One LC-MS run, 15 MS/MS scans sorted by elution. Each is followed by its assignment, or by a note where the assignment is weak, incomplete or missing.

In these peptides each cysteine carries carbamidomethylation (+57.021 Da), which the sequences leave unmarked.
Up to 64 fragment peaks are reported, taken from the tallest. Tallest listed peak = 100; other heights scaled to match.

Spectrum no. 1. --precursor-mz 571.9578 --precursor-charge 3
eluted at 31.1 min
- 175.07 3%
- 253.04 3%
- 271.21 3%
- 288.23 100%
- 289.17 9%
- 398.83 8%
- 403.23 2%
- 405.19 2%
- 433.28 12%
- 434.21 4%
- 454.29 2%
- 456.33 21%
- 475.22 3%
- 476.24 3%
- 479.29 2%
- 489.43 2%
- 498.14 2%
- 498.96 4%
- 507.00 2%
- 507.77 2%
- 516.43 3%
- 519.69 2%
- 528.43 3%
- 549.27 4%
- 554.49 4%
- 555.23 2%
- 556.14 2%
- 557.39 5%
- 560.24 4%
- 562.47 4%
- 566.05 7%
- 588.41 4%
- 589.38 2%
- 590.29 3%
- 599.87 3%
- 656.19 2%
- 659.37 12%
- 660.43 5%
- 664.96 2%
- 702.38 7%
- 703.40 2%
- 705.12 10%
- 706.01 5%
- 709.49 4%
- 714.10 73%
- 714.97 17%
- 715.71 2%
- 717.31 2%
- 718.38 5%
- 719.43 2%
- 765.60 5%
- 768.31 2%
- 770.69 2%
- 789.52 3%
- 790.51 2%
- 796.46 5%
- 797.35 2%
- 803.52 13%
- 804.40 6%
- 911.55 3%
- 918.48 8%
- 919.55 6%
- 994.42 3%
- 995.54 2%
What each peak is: 288.23 [y2], 714.10 [b12^2], 456.33 [b7^2], 803.52 [y7], 659.37 [b5], 433.28 [b3], 705.12 [b12-18^2], 918.48 [y8], 702.38 [y6], 804.40 [y7 M+1], 919.55 [y8 M+1], 660.43 [b5 M+1], 796.46 [b6], 434.21 [b3 M+1], 271.21 [y2-17], 175.07 [y1], 516.43 [y4], 528.43 [y9^2], 599.87 [b10^2], 911.55 [b7], 703.40 [y6 M+1], 797.35 [b6 M+1], 403.23 [y3]
Match: RYLPEHDTEGLDLR - 99%

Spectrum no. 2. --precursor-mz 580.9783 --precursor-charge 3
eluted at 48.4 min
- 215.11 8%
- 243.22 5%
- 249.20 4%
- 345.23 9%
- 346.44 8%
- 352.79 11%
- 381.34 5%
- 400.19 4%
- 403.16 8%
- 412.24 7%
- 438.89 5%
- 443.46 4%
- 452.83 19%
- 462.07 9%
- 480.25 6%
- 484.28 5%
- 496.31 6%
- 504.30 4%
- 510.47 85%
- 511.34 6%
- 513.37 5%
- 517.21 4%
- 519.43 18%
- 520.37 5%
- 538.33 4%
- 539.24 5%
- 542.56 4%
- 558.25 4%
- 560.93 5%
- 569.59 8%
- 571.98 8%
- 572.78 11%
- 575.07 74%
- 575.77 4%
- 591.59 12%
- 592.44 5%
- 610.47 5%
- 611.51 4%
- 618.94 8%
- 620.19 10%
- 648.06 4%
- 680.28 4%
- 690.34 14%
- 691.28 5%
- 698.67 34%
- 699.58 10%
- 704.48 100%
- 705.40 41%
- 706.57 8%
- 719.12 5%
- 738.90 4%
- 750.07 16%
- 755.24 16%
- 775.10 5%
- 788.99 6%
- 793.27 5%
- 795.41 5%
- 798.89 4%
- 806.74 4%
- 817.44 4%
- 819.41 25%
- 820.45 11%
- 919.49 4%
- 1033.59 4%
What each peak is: 704.48 [y6], 510.47 [b9-18^2], 575.07 [p-18^3], 705.40 [y6 M+1], 698.67 [b12^2], 819.41 [y7], 452.83 [b8-18^2], 519.43 [b9^2], 750.07 [y13^2], 352.79 [y6^2], 820.45 [y7 M+1], 462.07 [b8^2], 345.23 [y3], 403.16 [b7-18^2], 215.11 [a2], 412.24 [b7^2], 243.22 [b2], 517.21 [y9^2], 1033.59 [y9]
Match: ELSIKHDVDPFDVVK - 99%

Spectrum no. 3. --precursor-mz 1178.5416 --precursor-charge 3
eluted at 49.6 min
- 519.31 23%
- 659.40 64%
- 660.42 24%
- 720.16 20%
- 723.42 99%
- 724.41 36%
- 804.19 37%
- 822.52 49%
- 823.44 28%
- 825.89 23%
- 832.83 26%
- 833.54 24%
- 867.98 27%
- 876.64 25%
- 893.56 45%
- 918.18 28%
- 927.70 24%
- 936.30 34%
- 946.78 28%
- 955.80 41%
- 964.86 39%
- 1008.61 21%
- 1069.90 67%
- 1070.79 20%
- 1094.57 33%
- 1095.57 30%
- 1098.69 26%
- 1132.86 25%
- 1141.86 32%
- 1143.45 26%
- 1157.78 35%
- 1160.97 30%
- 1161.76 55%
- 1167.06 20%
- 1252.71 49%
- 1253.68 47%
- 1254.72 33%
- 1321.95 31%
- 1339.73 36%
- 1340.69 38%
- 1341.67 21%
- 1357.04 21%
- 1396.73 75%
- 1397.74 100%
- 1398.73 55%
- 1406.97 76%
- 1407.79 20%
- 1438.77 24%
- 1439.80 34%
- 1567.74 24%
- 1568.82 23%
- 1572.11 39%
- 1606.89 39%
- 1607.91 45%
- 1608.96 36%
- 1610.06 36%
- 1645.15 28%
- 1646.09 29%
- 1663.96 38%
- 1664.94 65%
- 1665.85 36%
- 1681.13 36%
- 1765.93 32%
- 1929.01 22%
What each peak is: 723.42 [y7], 1396.73 [y15], 1069.90 [b20^2], 1252.71 [y13], 822.52 [y8], 1253.68 [y13 M+1], 893.56 [y9], 1607.91 [y17 M+1], 1606.89 [y17], 964.86 [b18^2], 1663.96 [y18], 804.19 [y17^2], 1339.73 [y14 or b12], 724.41 [y7 M+1], 936.30 [b17^2], 1094.57 [y11], 1141.86 [b22^2], 823.44 [y8 M+1], 1645.15 [b33^2], 918.18 [y28^3], 832.83 [y18^2], 876.64 [b16-18^2 or y9-17], 1132.86 [b22-18^2], 1567.74 [b14], 1438.77 [b13], 519.31 [y5], 1568.82 [b14 M+1], 1357.04 [b27^2], 720.16 [b13^2]
Match: TPGHPEYGHTDFVETTTGPLGSGTSNAVGM[Oxidation]AMAAR - 70%; alternatively TPGHPEYGHTDFVETTTGPLGSGTSNAVGMAM[Oxidation]AAR - 20%

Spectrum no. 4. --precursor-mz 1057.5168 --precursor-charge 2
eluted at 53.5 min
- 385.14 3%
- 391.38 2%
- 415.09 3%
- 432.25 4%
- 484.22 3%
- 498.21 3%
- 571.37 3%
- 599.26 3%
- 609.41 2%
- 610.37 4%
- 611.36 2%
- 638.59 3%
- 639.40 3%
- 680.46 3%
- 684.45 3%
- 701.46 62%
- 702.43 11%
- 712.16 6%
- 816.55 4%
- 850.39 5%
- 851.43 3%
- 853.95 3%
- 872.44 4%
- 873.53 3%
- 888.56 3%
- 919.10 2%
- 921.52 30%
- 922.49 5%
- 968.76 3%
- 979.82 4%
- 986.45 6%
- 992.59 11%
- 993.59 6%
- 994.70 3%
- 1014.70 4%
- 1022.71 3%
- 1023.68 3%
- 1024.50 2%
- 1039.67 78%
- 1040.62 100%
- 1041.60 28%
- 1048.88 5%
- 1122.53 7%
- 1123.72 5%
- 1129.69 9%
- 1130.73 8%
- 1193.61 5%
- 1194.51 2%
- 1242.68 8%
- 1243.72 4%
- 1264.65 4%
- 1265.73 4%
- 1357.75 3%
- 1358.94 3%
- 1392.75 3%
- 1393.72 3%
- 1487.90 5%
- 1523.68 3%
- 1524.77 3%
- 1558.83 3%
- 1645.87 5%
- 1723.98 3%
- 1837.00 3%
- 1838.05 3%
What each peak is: 921.52 [y9], 992.59 [y10], 1129.69 [y11], 1242.68 [y12], 1122.53 [b11], 993.59 [y10 M+1], 850.39 [y8], 1123.72 [b11 M+1], 1193.61 [b12], 922.49 [y9 M+1], 610.37 [b7-18], 1264.65 [b13], 872.44 [b9], 1243.72 [y12 M+1], 1265.73 [b13 M+1], 1723.98 [b18], 1524.77 [b16 M+1], 1358.94 [y13 M+1], 1523.68 [b16], 1357.75 [y13], 1838.05 [b19 M+1], 1837.00 [b19], 1392.75 [b15], 873.53 [b9 M+1], 851.43 [y8 M+1], 1194.51 [b12 M+1], 391.38 [y3]
Match: SGEPVSAEDLHAAGAMTVIMK - 99%

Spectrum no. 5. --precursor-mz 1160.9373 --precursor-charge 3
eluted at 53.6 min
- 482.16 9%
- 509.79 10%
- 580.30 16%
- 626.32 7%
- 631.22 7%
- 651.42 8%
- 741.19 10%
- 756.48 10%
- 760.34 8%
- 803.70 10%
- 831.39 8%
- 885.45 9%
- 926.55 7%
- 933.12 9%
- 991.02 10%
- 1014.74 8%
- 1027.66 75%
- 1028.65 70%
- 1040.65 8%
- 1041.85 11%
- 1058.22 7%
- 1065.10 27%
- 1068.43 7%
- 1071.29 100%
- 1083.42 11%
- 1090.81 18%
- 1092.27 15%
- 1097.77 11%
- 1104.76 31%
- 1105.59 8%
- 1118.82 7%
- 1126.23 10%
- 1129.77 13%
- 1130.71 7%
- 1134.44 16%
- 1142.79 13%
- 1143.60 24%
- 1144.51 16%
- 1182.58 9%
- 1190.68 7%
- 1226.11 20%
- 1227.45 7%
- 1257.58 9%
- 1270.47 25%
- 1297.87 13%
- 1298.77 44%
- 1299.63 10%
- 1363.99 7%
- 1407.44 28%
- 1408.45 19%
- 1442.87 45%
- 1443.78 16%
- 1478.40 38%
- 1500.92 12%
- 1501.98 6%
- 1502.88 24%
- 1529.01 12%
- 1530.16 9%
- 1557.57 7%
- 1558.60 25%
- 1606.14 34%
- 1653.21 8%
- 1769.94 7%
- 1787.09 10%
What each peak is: 1027.66 [y9], 1478.40 [b31^2], 1226.11 [y23^2], 580.30 [b7-18], 1142.79 [y10], 1297.87 [y25^2], 1500.92 [b17], 756.48 [b9], 991.02 [y18^2], 1257.58 [y11], 1182.58 [y22^2], 831.39 [y7], 651.42 [b8-18], 760.34 [y6], 1040.65 [y19^2], 926.55 [b11-18], 1227.45 [b26^2], 1501.98 [b17 M+1]
Match: VATPGTAASMGSSAIVVGRPITQADDPVAAYHTIR - 90%

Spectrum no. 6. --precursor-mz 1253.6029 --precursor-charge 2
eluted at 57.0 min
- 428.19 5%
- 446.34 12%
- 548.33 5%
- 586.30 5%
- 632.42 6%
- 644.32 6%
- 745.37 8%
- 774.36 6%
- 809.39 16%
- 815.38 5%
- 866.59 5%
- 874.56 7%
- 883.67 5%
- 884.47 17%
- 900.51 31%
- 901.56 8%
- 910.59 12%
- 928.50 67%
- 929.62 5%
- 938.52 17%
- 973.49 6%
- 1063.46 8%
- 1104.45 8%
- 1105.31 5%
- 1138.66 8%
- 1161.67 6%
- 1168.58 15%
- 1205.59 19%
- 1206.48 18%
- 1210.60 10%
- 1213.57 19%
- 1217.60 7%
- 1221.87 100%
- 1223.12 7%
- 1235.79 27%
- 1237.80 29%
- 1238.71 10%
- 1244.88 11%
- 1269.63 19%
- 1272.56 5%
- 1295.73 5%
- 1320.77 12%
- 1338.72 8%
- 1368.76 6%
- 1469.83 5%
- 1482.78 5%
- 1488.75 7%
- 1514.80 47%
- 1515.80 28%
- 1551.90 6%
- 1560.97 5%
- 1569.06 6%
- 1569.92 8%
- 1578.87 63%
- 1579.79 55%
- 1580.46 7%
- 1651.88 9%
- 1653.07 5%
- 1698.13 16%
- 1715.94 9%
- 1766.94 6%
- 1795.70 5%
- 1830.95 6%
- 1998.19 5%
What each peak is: 928.50 [b8], 1578.87 [y14], 1579.79 [y14 M+1], 1237.80 [b11], 1269.63 [y11], 938.52 [y8], 809.39 [y7], 1698.13 [b15], 1168.58 [y10], 910.59 [b8-18], 446.34 [y4], 1320.77 [b12-18], 1244.88 [p-18^2], 1238.71 [b11 M+1], 1715.94 [y15], 1338.72 [b12], 1138.66 [b10], 1368.76 [y12], 774.36 [b7-17], 1161.67 [y20^2], 1569.06 [b14], 1551.90 [b14-17], 929.62 [b8 M+1], 1469.83 [b13], 1560.97 [y14-18]
Match: AILSEYNHPLVTMVETM[Oxidation]DEAAR - 99%

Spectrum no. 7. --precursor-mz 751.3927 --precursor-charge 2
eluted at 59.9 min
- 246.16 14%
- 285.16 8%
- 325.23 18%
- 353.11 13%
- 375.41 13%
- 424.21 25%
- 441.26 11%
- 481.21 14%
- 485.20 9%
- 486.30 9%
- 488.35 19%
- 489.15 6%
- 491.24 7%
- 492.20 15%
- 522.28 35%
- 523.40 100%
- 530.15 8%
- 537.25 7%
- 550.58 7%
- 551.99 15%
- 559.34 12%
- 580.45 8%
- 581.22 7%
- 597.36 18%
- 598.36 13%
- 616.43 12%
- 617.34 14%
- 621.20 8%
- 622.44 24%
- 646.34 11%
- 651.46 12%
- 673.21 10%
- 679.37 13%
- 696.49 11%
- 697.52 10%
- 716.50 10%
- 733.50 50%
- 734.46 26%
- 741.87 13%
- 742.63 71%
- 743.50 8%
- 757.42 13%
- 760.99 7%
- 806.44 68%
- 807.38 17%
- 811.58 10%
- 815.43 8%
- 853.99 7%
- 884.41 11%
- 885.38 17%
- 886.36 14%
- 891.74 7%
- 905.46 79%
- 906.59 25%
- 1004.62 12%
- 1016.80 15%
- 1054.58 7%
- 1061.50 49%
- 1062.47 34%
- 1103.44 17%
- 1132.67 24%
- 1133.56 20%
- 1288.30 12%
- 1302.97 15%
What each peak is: 905.46 [y8], 742.63 [p-18^2], 806.44 [y7], 1061.50 [y10], 522.28 [y10-18^2], 1062.47 [y10 M+1], 424.21 [b5-17], 906.59 [y8 M+1], 1132.67 [y11], 1133.56 [y11 M+1], 488.35 [y4], 597.36 [b7], 807.38 [y7 M+1], 246.16 [y2], 481.21 [b6-17], 679.37 [b8-17], 559.34 [y5], 1004.62 [y9], 646.34 [y6], 696.49 [b8], 441.26 [b5], 580.45 [b7-17]
Match: QAGLAGVVCSALEAR - 99%

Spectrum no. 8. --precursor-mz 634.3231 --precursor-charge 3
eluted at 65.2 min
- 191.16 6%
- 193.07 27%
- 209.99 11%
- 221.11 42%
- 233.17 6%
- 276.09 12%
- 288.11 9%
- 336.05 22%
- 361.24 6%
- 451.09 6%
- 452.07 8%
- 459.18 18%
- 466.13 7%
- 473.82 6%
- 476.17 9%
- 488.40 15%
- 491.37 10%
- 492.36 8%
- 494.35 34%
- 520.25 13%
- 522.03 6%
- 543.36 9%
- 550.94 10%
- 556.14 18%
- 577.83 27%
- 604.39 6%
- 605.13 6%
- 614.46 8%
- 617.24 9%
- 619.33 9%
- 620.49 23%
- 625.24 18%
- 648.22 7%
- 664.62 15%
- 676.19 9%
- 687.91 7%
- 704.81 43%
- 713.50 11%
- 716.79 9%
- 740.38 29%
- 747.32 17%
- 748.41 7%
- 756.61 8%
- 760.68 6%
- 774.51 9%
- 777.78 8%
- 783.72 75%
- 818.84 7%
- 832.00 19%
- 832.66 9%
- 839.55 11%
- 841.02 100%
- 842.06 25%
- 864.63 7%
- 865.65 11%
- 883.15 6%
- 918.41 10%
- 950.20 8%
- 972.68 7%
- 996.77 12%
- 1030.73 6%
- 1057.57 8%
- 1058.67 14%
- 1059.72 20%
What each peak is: 841.02 [y17^2], 783.72 [y16^2], 704.81 [y14^2], 221.11 [b2], 494.35 [b5], 740.38 [y15^2 or b16-18^2], 193.07 [a2], 336.05 [b3], 676.19 [y13^2], 619.33 [y12^2], 451.09 [y13^3]
Match: GYDSAGLAVVADGALHWAK - 90%

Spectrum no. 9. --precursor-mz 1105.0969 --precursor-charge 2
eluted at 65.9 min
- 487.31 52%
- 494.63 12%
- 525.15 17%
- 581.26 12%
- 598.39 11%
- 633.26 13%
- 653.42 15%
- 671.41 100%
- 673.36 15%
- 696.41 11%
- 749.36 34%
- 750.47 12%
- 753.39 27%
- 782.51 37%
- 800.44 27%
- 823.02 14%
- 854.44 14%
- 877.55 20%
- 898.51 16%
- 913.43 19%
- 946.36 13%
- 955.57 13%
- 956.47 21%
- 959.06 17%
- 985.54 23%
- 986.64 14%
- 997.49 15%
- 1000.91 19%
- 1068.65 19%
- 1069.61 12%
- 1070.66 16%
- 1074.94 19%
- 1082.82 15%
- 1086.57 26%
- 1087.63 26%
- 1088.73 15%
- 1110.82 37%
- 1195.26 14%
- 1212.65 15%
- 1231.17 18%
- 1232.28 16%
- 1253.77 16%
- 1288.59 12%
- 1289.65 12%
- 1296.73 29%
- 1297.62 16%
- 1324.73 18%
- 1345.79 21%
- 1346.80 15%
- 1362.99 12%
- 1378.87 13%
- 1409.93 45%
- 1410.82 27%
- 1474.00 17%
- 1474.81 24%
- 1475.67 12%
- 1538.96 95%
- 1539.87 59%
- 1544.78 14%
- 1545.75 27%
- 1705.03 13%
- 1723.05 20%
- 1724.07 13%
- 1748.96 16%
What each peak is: 671.41 [y7], 1538.96 [b14], 1539.87 [b14 M+1], 487.31 [y5], 1409.93 [b13], 1110.82 [b11], 749.36 [b8-18], 1296.73 [b12], 1410.82 [b13 M+1], 800.44 [y8], 1723.05 [b16], 913.43 [y9], 898.51 [b9], 1297.62 [b12 M+1], 997.49 [b10], 653.42 [y7-18], 1212.65 [y11], 1705.03 [b16-18], 1724.07 [b16 M+1]
Match: RIAAGQLGMVLWLEPSPAGDK - 90%

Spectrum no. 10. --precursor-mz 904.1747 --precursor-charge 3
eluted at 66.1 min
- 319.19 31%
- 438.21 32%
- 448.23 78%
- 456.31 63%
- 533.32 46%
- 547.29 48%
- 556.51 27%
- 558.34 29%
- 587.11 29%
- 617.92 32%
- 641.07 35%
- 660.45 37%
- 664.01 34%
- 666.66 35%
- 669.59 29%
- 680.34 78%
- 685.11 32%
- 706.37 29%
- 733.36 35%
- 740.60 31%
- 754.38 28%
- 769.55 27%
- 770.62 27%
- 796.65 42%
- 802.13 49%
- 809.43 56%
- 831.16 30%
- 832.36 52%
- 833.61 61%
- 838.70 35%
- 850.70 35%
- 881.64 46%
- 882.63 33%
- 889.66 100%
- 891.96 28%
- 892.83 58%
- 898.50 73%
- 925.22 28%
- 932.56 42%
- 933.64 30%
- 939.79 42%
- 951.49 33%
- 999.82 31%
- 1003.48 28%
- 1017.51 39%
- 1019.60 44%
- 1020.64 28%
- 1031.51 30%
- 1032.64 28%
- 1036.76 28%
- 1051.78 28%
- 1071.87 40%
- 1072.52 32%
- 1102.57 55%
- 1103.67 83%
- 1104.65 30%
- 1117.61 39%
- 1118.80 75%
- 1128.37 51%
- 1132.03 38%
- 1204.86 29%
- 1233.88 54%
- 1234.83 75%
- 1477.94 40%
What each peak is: 889.66 [y18^2], 456.31 [b5], 1233.88 [y13], 1128.37 [y22^2], 1477.94 [b14], 1071.87 [y21^2], 838.70 [b16^2], 1204.86 [b12], 558.34 [y6], 706.37 [b7], 754.38 [y15^2], 1003.48 [y20^2]
Match: TLIGAIHQVTGLCLPTHGLAVAAGAIR - 90%

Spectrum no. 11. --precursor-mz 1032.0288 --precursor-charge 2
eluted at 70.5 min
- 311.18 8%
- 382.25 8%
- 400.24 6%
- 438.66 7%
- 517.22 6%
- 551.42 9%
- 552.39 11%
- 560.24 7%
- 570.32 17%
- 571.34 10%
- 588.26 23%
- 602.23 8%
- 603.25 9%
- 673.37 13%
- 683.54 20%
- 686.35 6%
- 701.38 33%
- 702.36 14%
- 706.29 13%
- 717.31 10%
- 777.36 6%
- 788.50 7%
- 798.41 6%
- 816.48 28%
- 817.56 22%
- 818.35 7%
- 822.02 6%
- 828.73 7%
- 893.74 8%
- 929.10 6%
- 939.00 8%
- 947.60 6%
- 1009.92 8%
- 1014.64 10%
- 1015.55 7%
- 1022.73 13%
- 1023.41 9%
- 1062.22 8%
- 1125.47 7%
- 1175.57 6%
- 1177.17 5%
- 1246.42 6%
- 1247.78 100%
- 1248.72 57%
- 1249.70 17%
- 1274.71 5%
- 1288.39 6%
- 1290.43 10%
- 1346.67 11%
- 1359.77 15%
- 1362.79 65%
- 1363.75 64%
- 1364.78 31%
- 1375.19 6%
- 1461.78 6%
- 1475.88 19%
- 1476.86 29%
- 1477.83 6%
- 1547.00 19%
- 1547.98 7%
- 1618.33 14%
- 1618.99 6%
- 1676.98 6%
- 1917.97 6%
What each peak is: 1247.78 [y12], 1362.79 [y13], 1363.75 [y13 M+1], 1248.72 [y12 M+1], 701.38 [b8], 816.48 [b9], 588.26 [b7], 683.54 [b8-18], 1475.88 [y14], 1547.00 [y15], 570.32 [b7-18], 702.36 [b8 M+1], 673.37 [a8], 1022.73 [y10], 1346.67 [b14], 717.31 [y7], 1023.41 [p-18^2], 602.23 [y6], 1547.98 [y15 M+1], 560.24 [a7], 798.41 [b9-18], 1461.78 [b15], 929.10 [y19-18^2], 517.22 [b6]
Match: GMSAVAALDPQSFADTGALLK - 90%

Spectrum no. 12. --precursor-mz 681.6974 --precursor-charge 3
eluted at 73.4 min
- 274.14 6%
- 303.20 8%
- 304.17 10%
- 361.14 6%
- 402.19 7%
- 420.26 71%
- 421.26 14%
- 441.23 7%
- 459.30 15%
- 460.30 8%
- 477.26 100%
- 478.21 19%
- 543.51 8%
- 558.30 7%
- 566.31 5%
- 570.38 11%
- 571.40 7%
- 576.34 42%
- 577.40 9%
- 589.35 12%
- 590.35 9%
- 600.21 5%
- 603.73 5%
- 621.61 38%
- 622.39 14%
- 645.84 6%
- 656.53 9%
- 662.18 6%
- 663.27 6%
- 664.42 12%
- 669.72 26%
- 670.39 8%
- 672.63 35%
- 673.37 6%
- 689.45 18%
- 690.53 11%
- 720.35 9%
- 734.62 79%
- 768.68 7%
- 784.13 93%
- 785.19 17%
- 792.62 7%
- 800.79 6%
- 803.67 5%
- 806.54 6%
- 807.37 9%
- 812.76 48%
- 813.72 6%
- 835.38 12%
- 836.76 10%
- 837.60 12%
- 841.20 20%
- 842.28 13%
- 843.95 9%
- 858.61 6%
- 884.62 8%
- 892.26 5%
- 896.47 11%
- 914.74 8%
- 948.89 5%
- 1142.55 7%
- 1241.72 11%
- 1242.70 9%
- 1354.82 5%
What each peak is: 477.26 [y5], 784.13 [b15^2], 734.62 [b14^2], 420.26 [y4], 812.76 [b16^2], 576.34 [y6], 621.61 [b12^2], 841.20 [b17^2], 478.21 [y5 M+1], 689.45 [y7], 459.30 [y5-18], 421.26 [y4 M+1], 570.38 [b6], 1241.72 [b12 or y12-17], 690.53 [y7 M+1], 577.40 [y6 M+1], 843.95 [y16^2], 884.62 [b18^2], 1142.55 [b11], 558.30 [y6-18], 803.67 [b16-18^2], 1354.82 [b13]
Match: DAGLNVSQIDEVILVGGSTR - 90%

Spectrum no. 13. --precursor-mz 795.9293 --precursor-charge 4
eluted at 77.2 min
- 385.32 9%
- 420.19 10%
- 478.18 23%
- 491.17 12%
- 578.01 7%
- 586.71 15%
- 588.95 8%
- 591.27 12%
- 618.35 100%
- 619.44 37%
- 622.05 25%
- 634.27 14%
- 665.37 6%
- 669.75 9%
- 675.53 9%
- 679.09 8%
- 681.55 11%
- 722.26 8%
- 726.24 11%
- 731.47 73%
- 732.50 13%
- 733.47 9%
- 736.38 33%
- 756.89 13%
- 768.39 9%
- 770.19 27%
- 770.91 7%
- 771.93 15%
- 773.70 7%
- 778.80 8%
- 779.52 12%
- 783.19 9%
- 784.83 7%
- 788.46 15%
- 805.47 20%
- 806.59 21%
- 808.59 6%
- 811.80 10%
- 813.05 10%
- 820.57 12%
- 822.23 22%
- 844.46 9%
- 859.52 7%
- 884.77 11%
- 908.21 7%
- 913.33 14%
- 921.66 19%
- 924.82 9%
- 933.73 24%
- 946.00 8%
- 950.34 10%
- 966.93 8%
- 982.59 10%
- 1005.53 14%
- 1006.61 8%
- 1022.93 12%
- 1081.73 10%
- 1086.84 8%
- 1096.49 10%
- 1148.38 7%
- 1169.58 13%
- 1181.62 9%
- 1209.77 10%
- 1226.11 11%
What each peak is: 618.35 [y5], 731.47 [y6], 619.44 [y5 M+1], 736.38 [b13^2], 770.19 [y14^2], 622.05 [b11^2], 822.23 [b15^2], 913.33 [y17^2], 1005.53 [y19^2], 732.50 [y6 M+1], 1169.58 [b22^2], 820.57 [y15^2], 813.05 [b15-18^2], 844.46 [y7]
Match: MWTRPSLSVLAIDATPVAEAINILPSVCR - 90%

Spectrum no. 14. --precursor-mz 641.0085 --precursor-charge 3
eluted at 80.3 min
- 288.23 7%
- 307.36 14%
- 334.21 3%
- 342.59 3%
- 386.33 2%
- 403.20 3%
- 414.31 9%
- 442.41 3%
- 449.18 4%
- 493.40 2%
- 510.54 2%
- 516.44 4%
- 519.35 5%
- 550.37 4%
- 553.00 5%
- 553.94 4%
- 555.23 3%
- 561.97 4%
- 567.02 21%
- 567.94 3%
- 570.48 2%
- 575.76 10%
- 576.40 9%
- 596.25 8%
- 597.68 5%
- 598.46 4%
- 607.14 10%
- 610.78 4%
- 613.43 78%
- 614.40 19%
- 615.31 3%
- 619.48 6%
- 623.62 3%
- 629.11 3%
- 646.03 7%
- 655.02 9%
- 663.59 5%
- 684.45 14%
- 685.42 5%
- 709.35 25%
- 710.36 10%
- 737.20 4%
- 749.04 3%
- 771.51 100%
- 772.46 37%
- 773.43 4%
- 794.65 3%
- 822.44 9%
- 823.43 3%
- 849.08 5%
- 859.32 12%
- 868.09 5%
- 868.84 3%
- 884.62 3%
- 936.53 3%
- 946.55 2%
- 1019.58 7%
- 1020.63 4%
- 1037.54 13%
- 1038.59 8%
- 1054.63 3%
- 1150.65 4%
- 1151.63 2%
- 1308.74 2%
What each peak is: 771.51 [y7], 613.43 [y5], 772.46 [y7 M+1], 709.35 [b6], 567.02 [b10-18^2], 614.40 [y5 M+1], 307.36 [y5^2], 684.45 [y6], 1037.54 [b9], 859.32 [y15-18^2 or y15-17^2], 607.14 [y11^2], 575.76 [b10^2], 710.36 [b6 M+1], 822.44 [b7], 655.02 [b12^2], 596.25 [b5], 1038.59 [b9 M+1], 288.23 [y2], 619.48 [b11^2], 868.09 [y15^2], 685.42 [y6 M+1], 519.35 [b9^2], 663.59 [y12^2], 737.20 [y13^2], 449.18 [b4], 516.44 [y4], 550.37 [y10^2], 1150.65 [b10], 884.62 [y8], 936.53 [b8], 823.43 [b7 M+1], 403.20 [y3], 334.21 [b3], 794.65 [y14^2], 493.40 [y9^2], 1151.63 [b10 M+1]
Match: GEFDFILNTISAPIDLR - 99%

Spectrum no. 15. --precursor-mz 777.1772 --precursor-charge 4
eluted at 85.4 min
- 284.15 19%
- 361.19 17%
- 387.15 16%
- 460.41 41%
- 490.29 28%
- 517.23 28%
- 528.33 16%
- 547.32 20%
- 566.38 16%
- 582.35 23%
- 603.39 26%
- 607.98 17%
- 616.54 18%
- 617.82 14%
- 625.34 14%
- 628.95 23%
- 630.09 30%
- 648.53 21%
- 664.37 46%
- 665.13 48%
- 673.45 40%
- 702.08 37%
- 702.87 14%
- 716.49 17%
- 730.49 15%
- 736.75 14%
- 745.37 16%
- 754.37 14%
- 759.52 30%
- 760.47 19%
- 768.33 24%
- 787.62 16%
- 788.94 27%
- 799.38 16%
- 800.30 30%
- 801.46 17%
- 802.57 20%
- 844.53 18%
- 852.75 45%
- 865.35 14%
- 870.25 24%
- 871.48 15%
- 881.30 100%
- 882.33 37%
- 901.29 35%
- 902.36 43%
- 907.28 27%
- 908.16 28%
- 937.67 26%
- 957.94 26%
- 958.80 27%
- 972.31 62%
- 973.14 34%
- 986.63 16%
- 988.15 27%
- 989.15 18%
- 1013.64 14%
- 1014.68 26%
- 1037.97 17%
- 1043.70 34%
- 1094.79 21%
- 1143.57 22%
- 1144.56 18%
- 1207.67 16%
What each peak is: 881.30 [y17^2], 852.75 [y16^2], 460.41 [b8^2], 673.45 [b12^2], 702.08 [b13^2], 988.15 [y19^2], 937.67 [y18^2], 1014.68 [b9-18], 1143.57 [y22^2], 1037.97 [y20^2], 566.38 [b10^2], 730.49 [b14^2]
Match: RLHGIENVLVTLGGAGALLVTEHDAWHAR - 90%

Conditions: organism=Cutibacterium granulosum DSM 20700. Proteins were subjected to digestion with trypsin. MS/MS on Orbitrap Fusion Lumos, fragmentation by CID. The fragment scans are low resolution (about ±0.5 m/z).